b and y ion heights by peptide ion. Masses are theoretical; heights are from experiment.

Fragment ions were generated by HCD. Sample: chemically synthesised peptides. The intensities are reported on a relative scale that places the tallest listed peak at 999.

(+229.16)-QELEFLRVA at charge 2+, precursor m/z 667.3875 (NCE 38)
189.1234	170	y2
345.2245	130	y3
358.2288	420	b1
458.3085	70	y4
487.2714	460	b2
573.3295	999	b7(2+)
600.3555	290	b3
605.3770	350	y5
622.8636	110	b8(2+)
729.3980	719	b4
734.4196	80	y6
847.5036	200	y7
876.4664	420	b5
976.5462	180	y8
989.5505	140	b6

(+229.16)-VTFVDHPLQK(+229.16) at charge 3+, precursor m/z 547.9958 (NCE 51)
329.2386	909	b1
376.2757	729	y1
430.2863	999	b2
464.7581	40	b6(2+)
504.3343	659	y2
577.3547	689	b3
617.4184	410	y3
676.4232	180	b4
714.4711	150	y4
791.4501	669	b5

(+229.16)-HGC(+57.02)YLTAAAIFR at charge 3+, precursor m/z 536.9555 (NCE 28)
175.1190	70	y1
292.6443	340	b3(2+)
322.1874	90	y2
367.2291	60	b1
374.1759	749	b4(2+)
375.2189	30	y7(2+)
424.2506	50	b2
430.7180	190	b5(2+)
435.2714	130	y3
481.2418	210	b6(2+)
506.3085	360	y4
516.7604	120	b7(2+)
552.2789	50	b8(2+)
577.3456	639	y5
584.2812	390	b3
648.3828	619	y6
747.3445	529	b4
749.4304	999	y7
860.4286	140	b5
862.5145	150	y8
961.4763	30	b6
1025.5779	30	y9

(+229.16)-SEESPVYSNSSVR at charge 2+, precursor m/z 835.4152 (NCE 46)
175.1190	999	y1
274.1874	150	y2
317.2022	440	b1
361.2194	110	y3
446.2448	589	b2
448.2514	140	y4
562.2944	60	y5
575.2874	629	b3
649.3264	80	y6
662.3195	919	b4
759.3722	130	b5
812.3897	100	y7
858.4406	430	b6
1008.5109	140	y9
1021.5040	40	b7
1095.5430	60	y10
1224.5854	30	y11

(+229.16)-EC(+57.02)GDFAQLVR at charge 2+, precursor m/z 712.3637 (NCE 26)
175.1190	350	y1
359.2128	200	b1
519.2435	170	b2
691.2919	969	b4
733.4355	999	y6
838.3603	130	b5
905.4839	50	y8
909.3974	100	b6
1037.4559	180	b7
1065.5146	210	y9
1150.5400	190	b8
1249.6084	350	b9

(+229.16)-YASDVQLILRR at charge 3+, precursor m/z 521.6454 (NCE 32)
175.1190	216	y1
279.1977	21	y4(2+)
331.2201	21	y2
335.7398	41	y5(2+)
393.2336	41	b1
399.7690	51	y6(2+)
444.3041	62	y3
449.3033	721	y7(2+)
464.2707	41	b2
506.8167	10	y8(2+)
550.3328	21	y9(2+)
551.3027	41	b3
557.3882	93	y4
585.8513	72	y10(2+)
666.3297	999	b4
670.4722	93	y5
694.9086	268	b10(2+)
765.3980	216	b5
798.5308	31	y6
893.4566	185	b6
1006.5406	62	b7
1119.6248	21	b8
1232.7089	10	b9

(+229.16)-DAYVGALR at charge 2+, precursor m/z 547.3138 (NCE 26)
175.1190	999	y1
288.2030	30	y2
345.1971	490	b1
416.2343	140	b2
515.3300	80	y5
579.2976	250	b3
678.3660	370	b4
735.3875	320	b5
749.4304	470	y7
806.4246	829	b6
919.5087	589	b7